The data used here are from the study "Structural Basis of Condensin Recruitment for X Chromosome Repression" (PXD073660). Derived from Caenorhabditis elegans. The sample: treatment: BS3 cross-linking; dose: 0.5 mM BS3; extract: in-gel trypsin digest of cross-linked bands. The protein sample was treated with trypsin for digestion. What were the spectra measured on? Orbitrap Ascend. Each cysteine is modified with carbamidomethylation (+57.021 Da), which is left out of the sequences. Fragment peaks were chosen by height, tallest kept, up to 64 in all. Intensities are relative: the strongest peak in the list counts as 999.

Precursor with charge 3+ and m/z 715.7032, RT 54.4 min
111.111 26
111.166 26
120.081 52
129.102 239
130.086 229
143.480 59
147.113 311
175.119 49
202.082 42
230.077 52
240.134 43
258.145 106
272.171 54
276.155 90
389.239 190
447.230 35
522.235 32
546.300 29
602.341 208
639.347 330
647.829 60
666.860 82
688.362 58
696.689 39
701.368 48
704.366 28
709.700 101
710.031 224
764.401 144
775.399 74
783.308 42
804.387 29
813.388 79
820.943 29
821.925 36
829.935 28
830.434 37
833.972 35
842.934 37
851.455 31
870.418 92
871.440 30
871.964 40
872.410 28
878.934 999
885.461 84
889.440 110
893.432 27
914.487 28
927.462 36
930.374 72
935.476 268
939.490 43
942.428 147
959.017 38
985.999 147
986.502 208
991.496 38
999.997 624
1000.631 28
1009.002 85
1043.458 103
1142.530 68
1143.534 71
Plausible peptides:
#1 NDANIREEPVRFLSDLEK | very likely, 90%
Modifications: none
From protein: Condensin complex subunit 1 (dpy-28, Q9U2M1)
Protein positions: 1061-1078
Taxon: Caenorhabditis elegans
Measured neutral mass: 2144.088 Da
Residues the ladder does not order: N1-D2, A3-E7, P9-R11, F12-D15
Annotated peaks: 878.934 [b15(2+)]; 999.997 [b17(2+)]; 639.347 [y16(3+)]; 147.113 [y1]; 935.476 [b16(2+)]; 129.102 [y1-18]; 130.086 [y1-17]; 710.031 [parent-17(3+)]; 602.341 [y10(2+)]; 389.239 [y3]; 942.428 [b8]; 258.145 [y2-18]; 709.700 [parent-18(3+)]; 870.418 [b15-17(2+)]; 276.155 [y2]; 666.860 [y11(2+)]; 813.388 [b7]; 647.829 [b11(2+)]; 230.077 [b2]; 120.081 [immonium F]; 202.082 [a2]; 851.455 [y7]; 914.487 [y15-17(2+)]